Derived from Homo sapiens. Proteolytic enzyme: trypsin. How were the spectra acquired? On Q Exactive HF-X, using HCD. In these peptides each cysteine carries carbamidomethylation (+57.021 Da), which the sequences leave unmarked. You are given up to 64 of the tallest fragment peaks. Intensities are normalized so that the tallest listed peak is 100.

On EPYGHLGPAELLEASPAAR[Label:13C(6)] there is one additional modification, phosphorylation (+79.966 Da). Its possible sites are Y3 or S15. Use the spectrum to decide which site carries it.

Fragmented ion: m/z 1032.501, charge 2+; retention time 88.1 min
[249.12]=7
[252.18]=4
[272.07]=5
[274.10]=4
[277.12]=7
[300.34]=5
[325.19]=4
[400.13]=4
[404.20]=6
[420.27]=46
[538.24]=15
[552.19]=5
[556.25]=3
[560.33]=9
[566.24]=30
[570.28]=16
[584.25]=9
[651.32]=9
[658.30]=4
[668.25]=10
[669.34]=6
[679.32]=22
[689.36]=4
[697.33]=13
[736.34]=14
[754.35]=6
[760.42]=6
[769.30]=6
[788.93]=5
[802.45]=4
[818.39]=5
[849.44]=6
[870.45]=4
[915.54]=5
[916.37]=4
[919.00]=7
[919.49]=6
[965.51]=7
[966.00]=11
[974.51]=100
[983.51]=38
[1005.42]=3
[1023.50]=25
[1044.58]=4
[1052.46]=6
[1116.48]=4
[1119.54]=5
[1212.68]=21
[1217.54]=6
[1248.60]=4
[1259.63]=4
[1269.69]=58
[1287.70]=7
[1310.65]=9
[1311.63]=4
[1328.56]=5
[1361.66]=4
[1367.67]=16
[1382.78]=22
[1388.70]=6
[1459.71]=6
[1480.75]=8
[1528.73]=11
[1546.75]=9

S15 is the modified position, so the peptide reads EPYGHLGPAELLEAS[Phospho]PAAR[Label:13C(6)]. For b5 at 584.25, b6 at 697.33 and y13 at 1367.67, S15 gives a match and placement on Y3 gives none.

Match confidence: firm
Fragment annotation: y13-H3PO4 (1269.69), y4 (420.27), parent-H3PO4 2+ (983.51), b5-H2O (566.24), parent-H2O 2+ (1023.50), b6-H2O (679.32), y14-H3PO4 (1382.78), y12-H3PO4 (1212.68), y13 (1367.67), b7-H2O (736.34), b6 (697.33), b5 (584.25), y12 (1310.65), b15-H3PO4 (1546.75), y6-H3PO4 (560.33), y14 (1480.75), y18-H3PO4 2+ (919.00), a6 (669.34), b7 (754.35), y15-H3PO4 2+ (760.42), b13-H2O (1388.70), b14-H2O (1459.71), y9-H3PO4 (915.54), y16-H3PO4 2+ (788.93), y8-H3PO4 (802.45), y7-H3PO4 (689.36), y2 (252.18), y10-H3PO4 (1044.58), y6 (658.30), a5 (556.25)